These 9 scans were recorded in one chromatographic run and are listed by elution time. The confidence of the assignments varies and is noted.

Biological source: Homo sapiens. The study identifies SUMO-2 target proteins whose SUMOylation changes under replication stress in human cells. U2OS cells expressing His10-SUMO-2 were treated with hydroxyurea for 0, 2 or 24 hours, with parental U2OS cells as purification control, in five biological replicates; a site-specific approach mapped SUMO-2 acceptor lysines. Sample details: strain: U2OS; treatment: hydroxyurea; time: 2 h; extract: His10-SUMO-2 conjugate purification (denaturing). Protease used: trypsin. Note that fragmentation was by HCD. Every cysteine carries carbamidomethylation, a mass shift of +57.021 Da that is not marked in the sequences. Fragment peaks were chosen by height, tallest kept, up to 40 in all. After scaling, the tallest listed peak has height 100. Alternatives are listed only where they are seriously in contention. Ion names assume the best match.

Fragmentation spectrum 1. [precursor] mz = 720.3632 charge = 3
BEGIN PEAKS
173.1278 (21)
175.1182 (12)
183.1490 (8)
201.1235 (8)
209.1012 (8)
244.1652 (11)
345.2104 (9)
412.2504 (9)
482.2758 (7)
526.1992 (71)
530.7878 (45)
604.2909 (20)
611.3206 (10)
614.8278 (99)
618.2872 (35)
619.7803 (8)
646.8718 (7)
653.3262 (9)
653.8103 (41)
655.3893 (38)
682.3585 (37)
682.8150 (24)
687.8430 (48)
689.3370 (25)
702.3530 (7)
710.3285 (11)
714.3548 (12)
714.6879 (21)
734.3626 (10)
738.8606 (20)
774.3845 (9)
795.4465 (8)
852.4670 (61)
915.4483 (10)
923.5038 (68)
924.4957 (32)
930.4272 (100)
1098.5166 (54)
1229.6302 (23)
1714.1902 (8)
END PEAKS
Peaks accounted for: 175.1182 [y1 +R]; 482.2758 [y4 +LGH]; 611.3206 [y5 +E]; 682.3585 [y6 +A]; 795.4465 [y7 +L]; 852.4670 [y8 +G]; 923.5038 [y9 +A]; 530.7878 [y10^2+ +H]; 614.8278 [y12^2+ +PA]; 915.4483 [y18^2+]; 653.3262 [y19^3+ +Q]; 201.1235 [b2 +SL]; 930.4272 [b9]; 1098.5166 [b11 +PA]; 618.2872 [b12^2+ +H]; 653.8103 [b13^2+ +A]; 738.8606 [b15^2+ +GL]; 774.3845 [b16^2+ +A]; 173.1278 [a2]; 714.3548 [prec-NH3^3+]; 209.1012 [internal-AH]; 714.6879 [prec-NH3^3+ iso1]
Top hit: SLQDASRGDPAHAGLAELGHR via the M+1 peak (fairly confident)
Source protein: Pre-B-cell leukemia transcription factor-interacting protein 1 (PBXIP1, Q96AQ6); Residues: 415-435

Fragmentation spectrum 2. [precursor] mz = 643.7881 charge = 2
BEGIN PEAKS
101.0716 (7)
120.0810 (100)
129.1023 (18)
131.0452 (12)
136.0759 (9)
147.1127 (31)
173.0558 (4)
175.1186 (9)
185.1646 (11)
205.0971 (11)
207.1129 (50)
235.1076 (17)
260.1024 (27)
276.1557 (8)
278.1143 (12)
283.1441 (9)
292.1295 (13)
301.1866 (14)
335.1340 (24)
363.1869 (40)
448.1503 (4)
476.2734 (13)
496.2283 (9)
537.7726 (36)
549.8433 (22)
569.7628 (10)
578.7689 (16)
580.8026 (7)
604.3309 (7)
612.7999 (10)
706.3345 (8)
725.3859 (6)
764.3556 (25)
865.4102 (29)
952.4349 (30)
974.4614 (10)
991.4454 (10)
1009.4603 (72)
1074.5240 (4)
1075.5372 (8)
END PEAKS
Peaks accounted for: 147.1127 [y1 +K]; 276.1557 [y2 +E]; 363.1869 [y3 +S]; 476.2734 [y4 +L]; 604.3309 [y5 +Q]; 764.3556 [y6 +C]; 865.4102 [y7 +T]; 952.4349 [y8 +S]; 1009.4603 [y9 +G]; 578.7689 [y10^2+ +F]; 131.0452 [b1 +[+43.0058]-S]; 278.1143 [b2 +F]; 335.1340 [b3 +G]; 129.1023 [y1-H2O]; 991.4454 [y9-H2O]; 496.2283 [y9-H2O^2+]; 569.7628 [y10-H2O^2+]; 260.1024 [b2-H2O]; 205.0971 [internal-FG]; 292.1295 [internal-FGS]; 101.0716 [Q immonium]; 120.0810 [F immonium]
Top hit: [+43.0058]-SFGSTCQLSEK (confident)
Source protein: DNA topoisomerase 2-alpha (TOP2A, P11388); Residues: 387-397

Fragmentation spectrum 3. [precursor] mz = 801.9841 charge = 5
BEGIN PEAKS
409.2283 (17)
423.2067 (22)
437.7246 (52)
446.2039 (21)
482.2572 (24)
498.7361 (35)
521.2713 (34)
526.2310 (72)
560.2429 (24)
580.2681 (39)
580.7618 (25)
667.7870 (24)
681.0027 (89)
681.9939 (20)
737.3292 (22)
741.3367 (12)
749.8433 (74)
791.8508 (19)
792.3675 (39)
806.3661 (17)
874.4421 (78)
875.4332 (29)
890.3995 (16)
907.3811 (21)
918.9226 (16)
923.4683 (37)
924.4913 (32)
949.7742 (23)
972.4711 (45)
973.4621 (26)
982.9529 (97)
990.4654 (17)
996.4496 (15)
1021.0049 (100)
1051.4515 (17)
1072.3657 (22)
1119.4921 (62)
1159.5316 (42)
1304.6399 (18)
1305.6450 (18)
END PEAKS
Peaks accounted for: 521.2713 [y4]; 874.4421 [y7 +PQQ]; 437.7246 [y7^2+]; 972.4711 [y17^2+]; 1021.0049 [y18^2+ +P]; 681.0027 [y18^3+]; 423.2067 [b3 +RHE]; 498.7361 [b8^2+]; 1159.5316 [b9 +Y]; 580.2681 [b9^2+]; 749.8433 [b13^2+]; 918.9226 [b17^2+]; 982.9529 [b18^2+ +Q]; 741.3367 [b13-NH3^2+]; 446.2039 [internal-PYGQ]; 737.3292 [internal-PYGQQY]
Top hit: RHEPYGQQYPGQGPPSGQPPYGGHQPGLYPQQPNYK via the M+1 peak (fairly confident)
Source protein: AT-rich interactive domain-containing protein 1B (ARID1B, Q8NFD5); Residues: 1408-1443

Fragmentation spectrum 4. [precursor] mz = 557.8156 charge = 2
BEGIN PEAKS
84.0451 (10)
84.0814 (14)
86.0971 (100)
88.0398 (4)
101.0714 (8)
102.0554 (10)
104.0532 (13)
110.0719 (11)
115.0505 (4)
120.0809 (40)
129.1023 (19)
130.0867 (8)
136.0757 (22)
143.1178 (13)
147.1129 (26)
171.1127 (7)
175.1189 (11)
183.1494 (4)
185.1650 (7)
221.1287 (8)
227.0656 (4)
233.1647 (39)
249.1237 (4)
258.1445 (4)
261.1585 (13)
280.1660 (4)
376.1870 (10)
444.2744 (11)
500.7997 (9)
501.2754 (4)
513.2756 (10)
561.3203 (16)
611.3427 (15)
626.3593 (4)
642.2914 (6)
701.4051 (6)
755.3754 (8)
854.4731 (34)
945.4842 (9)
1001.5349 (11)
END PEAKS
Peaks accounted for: 147.1129 [y1 +K]; 513.2756 [y4 +THQ]; 626.3593 [y5 +I]; 854.4731 [y7 +DL]; 1001.5349 [y8 +F]; 501.2754 [y8^2+]; 261.1585 [b2 +IF]; 376.1870 [b3 +D]; 129.1023 [y1-H2O]; 130.0867 [y1-NH3]; 258.1445 [y2-NH3]; 233.1647 [a2]; 84.0451 [Q-NH3 immonium]; 84.0814 [K-NH3 immonium]; 86.0971 [L/I immonium]; 88.0398 [D immonium]; 101.0714 [Q immonium]; 110.0719 [H immonium]; 120.0809 [F immonium]
Top hit: IFDLITHQK (confident)
Source protein: Zinc finger homeobox protein 4 (ZFHX4, Q86UP3); Residues: 2279-2287

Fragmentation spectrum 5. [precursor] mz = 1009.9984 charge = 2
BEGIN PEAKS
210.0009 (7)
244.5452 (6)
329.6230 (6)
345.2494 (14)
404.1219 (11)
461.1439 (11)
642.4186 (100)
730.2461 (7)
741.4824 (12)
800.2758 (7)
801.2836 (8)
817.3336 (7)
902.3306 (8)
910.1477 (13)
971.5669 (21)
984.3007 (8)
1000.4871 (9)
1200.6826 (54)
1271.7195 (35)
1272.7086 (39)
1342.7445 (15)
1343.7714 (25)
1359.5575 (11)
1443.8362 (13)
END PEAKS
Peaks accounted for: 345.2494 [y3 +VVK]; 642.4186 [y6 +PSL]; 741.4824 [y7 +V]; 971.5669 [y9 +TE]; 1200.6826 [y11 +TQ]; 1271.7195 [y12 +A]; 1342.7445 [y13 +A]; 404.1219 [b3 +CDQ]; 461.1439 [b4 +G]; 730.2461 [b7-NH3]; 801.2836 [b8-NH3]; 902.3306 [b9-NH3]; 1359.5575 [b13-NH3]; 1000.4871 [prec-H2O^2+]
Top hit: CDQGNTAATQTEVPSLVVK via the M+1 peak (fairly confident)
Source protein: MORC family CW-type zinc finger protein 3 (MORC3, Q14149); Residues: 632-650

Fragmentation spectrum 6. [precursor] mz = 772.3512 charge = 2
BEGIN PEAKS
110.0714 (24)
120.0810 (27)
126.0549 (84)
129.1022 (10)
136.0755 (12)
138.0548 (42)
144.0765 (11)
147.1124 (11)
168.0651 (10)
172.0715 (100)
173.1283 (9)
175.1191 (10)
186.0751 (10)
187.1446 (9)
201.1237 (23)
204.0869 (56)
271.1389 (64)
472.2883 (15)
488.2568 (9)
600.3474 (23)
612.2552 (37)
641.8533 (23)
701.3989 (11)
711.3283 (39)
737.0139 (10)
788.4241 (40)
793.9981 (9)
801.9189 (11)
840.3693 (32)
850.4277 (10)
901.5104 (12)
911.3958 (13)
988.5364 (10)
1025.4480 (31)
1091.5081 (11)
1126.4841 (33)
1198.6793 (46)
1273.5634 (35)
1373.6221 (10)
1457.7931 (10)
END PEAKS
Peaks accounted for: 175.1191 [y1 +R]; 612.2552 [y4 +YNC]; 711.3283 [y5 +V]; 840.3693 [y6 +E]; 911.3958 [y7 +A]; 1025.4480 [y8 +N]; 1126.4841 [y9 +T]; 1273.5634 [y10 +F]; 172.0715 [b1 +[+43.0058]-Q]; 271.1389 [b2 +V]; 144.0765 [a1]; 120.0810 [F immonium]; 136.0755 [Y immonium]
Top hit: [+43.0058]-QVFTNAEVYNCR (confident)
Source protein: Tyrosine-protein kinase BAZ1B (BAZ1B, Q9UIG0); Residues: 1410-1421

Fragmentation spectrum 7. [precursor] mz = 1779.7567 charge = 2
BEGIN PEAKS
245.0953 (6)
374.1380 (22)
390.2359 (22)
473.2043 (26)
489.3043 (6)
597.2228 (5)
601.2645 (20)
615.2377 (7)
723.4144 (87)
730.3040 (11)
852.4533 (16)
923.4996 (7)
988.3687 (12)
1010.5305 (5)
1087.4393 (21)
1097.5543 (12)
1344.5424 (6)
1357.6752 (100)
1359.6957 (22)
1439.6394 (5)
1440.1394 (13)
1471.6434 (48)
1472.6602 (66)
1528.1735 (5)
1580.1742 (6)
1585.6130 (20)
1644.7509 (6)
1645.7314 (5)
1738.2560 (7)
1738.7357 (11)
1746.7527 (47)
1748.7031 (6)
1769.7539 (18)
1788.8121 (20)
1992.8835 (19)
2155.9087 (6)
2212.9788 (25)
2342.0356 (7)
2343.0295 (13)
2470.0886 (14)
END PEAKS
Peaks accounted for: 390.2359 [y4]; 489.3043 [y5 +V]; 723.4144 [y7 +PH]; 852.4533 [y8 +E]; 923.4996 [y9 +A]; 1010.5305 [y10 +S]; 1097.5543 [y11 +S]; 1357.6752 [y13 +PY]; 1644.7509 [y16 +GDD]; 1788.8121 [y18 +GS]; 1992.8835 [y20 +GF]; 2212.9788 [y22 +GY]; 2342.0356 [y23 +E]; 2470.0886 [y24 +Q]; 1528.1735 [y29^2+]; 730.3040 [b8]; 615.2377 [b7-H2O]; 2343.0295 [y23 iso1]
Top hit: QGSGSSQ[+0.9840]PMEVQEGYGFGSGDDPYSSAEPHVSGVK (leaning); Q[+0.9840]GSGSSQPMEVQEGYGFGSGDDPYSSAEPHVSGVK (doubtful)
The peaks do not settle the modification site.

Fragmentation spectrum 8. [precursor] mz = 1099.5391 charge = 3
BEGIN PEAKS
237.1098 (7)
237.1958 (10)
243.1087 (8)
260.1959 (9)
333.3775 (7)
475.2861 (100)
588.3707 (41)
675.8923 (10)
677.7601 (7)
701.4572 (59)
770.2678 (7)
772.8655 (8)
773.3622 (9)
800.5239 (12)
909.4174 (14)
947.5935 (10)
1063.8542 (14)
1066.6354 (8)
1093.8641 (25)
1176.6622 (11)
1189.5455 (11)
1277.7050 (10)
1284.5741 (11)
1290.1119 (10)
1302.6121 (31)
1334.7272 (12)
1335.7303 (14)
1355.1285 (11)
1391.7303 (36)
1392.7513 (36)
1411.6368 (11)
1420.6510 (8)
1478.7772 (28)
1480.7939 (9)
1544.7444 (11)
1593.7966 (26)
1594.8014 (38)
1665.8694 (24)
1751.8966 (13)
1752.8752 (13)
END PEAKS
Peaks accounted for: 260.1959 [y2 +LK]; 475.2861 [y4 +SQ]; 588.3707 [y5 +I]; 701.4572 [y6 +L]; 800.5239 [y7 +V]; 947.5935 [y8 +F]; 1176.6622 [y10 +DN]; 1277.7050 [y11 +T]; 1334.7272 [y12 +G]; 1391.7303 [y13 +G]; 1478.7772 [y14 +S]; 1593.7966 [y15 +D]; 1751.8966 [y17 +SA]; 1189.5455 [b12]; 1302.6121 [b13 +I]; 1544.7444 [b15 +NQ]; 772.8655 [b15^2+]; 909.4174 [b18^2+ +SAD]; 243.1087 [internal-NQ]; 773.3622 [b15^2+ iso1]; 1335.7303 [y12 iso1]; 1594.8014 [y15 iso1]
Top hit: LESKPSNGDSSSINQSADSGGTDNFVLISQLK via the M+1 peak (fairly confident)
Source protein: Protein FAM76B (FAM76B, Q5HYJ3); Residues: 222-253

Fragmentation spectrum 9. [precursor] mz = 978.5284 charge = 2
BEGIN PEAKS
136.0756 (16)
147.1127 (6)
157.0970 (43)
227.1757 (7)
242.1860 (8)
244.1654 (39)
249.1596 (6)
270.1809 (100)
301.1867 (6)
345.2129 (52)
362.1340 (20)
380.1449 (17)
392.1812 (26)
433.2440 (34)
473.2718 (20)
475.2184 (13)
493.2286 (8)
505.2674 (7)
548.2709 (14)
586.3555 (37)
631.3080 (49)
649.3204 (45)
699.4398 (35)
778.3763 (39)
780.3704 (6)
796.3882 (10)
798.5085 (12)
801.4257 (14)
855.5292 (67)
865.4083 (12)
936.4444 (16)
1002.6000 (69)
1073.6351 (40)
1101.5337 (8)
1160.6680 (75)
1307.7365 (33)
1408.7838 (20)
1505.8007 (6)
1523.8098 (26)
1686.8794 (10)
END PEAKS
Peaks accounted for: 147.1127 [y1 +K]; 244.1654 [y2 +P]; 345.2129 [y3 +T]; 473.2718 [y4 +Q]; 586.3555 [y5 +L]; 699.4398 [y6 +I]; 798.5085 [y7 +V]; 855.5292 [y8 +G]; 1002.6000 [y9 +F]; 1073.6351 [y10 +A]; 1160.6680 [y11 +S]; 1307.7365 [y12 +F]; 1408.7838 [y13 +T]; 1523.8098 [y14 +D]; 1686.8794 [y15 +Y]; 157.0970 [b1 +[+43.0058]-L]; 270.1809 [b2 +L]; 433.2440 [b3 +Y]; 548.2709 [b4 +D]; 649.3204 [b5 +T]; 796.3882 [b6 +F]; 1101.5337 [b9 +SAF]; 1505.8007 [y14-H2O]; 631.3080 [b5-H2O]; 778.3763 [b6-H2O]; 865.4083 [b7-H2O]; 936.4444 [b8-H2O]; 242.1860 [a2]; 227.1757 [internal-IL]; 362.1340 [internal-YDT-H2O]; 380.1449 [internal-YDT]; 392.1812 [internal-LYD]; 493.2286 [internal-LYDT]; 136.0756 [Y immonium]
Top hit: [+43.0058]-LLYDTFSAFGVILQTPK (confident)
Source protein: Splicing factor 3B subunit 4 (SF3B4, Q15427); Residues: 115-131